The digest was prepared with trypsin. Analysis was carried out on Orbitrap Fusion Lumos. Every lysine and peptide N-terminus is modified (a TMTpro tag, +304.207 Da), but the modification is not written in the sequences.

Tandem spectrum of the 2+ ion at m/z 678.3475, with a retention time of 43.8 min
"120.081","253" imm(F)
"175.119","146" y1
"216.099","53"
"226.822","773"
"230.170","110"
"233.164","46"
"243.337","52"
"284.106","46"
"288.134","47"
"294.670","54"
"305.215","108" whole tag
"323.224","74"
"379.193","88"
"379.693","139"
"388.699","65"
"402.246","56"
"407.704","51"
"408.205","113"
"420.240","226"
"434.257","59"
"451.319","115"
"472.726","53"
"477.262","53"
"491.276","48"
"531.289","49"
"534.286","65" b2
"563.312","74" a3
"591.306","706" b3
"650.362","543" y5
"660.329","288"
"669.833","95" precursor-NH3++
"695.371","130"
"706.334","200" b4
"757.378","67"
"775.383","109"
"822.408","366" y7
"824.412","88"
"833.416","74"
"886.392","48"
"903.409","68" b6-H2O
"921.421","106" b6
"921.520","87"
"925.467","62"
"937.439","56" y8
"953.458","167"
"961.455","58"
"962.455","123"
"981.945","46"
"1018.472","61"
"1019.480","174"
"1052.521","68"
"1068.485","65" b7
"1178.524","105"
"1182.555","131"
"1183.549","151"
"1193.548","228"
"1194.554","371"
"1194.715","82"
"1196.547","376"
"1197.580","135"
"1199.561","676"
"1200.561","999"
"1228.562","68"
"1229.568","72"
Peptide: NDGDSQFIR
Est. probability: 99%
Not ruled out: -
Modified residues: only the fixed ones | Precursor mass error: +0.2 ppm | Matched intensity: 28% | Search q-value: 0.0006 | Measured neutral mass: 1354.680 Da
Further peaks fit a co-eluting peptide: FQDEEVQR (2+, m/z 677.85): 402.246 (y3), 531.289 (y4), 660.329 (y5), 695.371 (b3), 824.412 (b4), 953.458 (b5), 1052.521 (b6)